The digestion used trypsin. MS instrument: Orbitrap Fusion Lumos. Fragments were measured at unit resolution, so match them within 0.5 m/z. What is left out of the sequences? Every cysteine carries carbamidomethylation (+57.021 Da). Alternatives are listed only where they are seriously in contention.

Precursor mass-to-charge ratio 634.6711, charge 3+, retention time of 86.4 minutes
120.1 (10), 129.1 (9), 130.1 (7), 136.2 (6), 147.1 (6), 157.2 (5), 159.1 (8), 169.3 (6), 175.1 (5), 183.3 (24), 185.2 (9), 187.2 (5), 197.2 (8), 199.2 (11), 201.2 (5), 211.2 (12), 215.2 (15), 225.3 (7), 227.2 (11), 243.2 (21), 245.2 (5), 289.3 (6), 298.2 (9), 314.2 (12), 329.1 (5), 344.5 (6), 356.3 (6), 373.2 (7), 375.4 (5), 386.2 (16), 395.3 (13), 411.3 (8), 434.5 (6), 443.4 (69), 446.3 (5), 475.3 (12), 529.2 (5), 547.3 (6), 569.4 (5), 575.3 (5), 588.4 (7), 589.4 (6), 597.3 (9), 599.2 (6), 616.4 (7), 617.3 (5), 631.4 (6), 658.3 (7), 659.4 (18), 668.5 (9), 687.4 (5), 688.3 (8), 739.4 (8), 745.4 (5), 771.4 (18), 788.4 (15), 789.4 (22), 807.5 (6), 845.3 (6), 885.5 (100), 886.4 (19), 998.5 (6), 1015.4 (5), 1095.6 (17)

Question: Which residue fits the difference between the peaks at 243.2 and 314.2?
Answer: Gap: 71.0 | Match: alanine (A) | Residue mass: 71.0

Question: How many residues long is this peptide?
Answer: 18 residues.

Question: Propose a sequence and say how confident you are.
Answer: IEAFSGTTPLPEALWAAK
Probability: 0.99
Not ruled out: none close

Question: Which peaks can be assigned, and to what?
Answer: 120.1 immonium F, 129.1 y1-H2O, 147.1 y1, 159.1 immonium W, 201.2 y2-NH3, 215.2 a2, 243.2 b2, 289.3 y3, 314.2 b3, 443.4 y8++, 475.3 y4, 588.4 y5, 659.4 y6, 688.3 b7-H2O, 771.4 y7-NH3, 788.4 y7, 789.4 b8-H2O, 885.5 y8, 886.4 y8 13C, 998.5 y9, 1095.6 y10

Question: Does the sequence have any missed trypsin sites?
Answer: It has none.

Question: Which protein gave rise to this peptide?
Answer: Putative endodeoxyribonuclease (SPN3US_0206, G5DEU9), residues 91 to 108.

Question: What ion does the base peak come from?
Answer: The signal at m/z 885.5 is annotated y8: the last 8 residues (PEALWAAK), charge 1+.